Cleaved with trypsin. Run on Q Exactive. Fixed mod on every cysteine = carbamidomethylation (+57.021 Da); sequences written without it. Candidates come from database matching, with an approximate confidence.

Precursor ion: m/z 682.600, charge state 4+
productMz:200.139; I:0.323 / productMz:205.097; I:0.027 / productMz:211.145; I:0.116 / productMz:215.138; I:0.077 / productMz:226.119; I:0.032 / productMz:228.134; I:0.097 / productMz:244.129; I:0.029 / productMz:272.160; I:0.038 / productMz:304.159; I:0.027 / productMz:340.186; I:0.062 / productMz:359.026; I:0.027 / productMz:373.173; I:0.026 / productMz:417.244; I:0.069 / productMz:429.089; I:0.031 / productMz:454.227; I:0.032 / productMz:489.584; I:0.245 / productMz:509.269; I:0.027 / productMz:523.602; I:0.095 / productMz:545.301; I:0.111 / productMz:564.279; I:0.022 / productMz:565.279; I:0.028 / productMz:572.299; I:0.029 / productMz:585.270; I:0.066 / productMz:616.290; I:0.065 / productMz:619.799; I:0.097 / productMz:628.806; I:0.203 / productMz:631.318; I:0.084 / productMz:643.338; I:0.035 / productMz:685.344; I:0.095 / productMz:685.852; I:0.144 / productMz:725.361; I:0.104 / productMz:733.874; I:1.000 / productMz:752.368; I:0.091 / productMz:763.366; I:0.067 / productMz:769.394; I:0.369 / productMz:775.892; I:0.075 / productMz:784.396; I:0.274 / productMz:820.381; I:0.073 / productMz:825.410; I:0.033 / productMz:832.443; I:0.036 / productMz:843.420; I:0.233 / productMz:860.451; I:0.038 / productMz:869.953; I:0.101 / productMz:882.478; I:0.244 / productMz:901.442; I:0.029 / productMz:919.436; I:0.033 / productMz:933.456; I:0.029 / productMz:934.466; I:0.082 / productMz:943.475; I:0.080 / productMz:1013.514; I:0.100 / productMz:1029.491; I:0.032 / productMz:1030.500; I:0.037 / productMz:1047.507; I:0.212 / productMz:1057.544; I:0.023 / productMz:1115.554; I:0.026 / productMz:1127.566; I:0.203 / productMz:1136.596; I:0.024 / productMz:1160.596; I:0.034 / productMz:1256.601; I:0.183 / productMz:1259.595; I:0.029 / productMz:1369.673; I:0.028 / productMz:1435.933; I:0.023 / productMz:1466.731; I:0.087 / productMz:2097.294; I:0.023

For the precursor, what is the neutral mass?
The neutral mass is 2726.371 Da, from (m/z − 1.00728) × 4.

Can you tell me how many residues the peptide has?
The peptide has 24 residues.

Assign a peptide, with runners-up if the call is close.
NIDKTAAEFGLTPIENMLSHQLER
Certainty: 99%

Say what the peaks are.
a2 at 200.139, internal FG at 205.097, internal PI at 211.145, internal LT at 215.138, b2 at 228.134, internal DK at 244.129, internal GLT at 272.160, y2 at 304.159, internal PIE at 340.186, internal TAAE at 373.173, y3 at 417.244, b4-NH3 at 454.227, y12^3+ at 489.584, y4 at 545.301, y9^2+ at 564.279, b5 at 572.299, internal PIENM at 585.270, y10-H2O^2+ at 619.799, y10^2+ at 628.806, b12^2+ at 631.318, b6 at 643.338, y11^2+ at 685.344, y12-NH3^2+ at 725.361, y12^2+ at 733.874, y6-NH3 at 752.368, y6 at 769.394, y13-NH3^2+ at 775.892, y13^2+ at 784.396, b8-H2O at 825.410, b8 at 843.420, y15-H2O^2+ at 860.451, y7 at 882.478, y16-NH3^2+ at 934.466, y8 at 1013.514, b10-H2O at 1029.491, b10-H2O isotope at 1030.500, b10 at 1047.507, y9 at 1127.566, b11 at 1160.596, y10 at 1256.601, y11 at 1369.673, y12 at 1466.731

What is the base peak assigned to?
The peak at m/z 733.874 comes from y12^2+, that is, the last 12 residues (PIENMLSHQLER), charge 2+.

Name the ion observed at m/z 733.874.
Assignment for m/z 733.874: y12^2+, i.e. the last 12 residues (PIENMLSHQLER), charge 2+.

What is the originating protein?
Peptidase M24 domain-containing protein (CELE_W08E12.7, Q9N5B3), residues 180 to 203.

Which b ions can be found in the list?
b2, b5, b6, b8, b10, b11 and b12.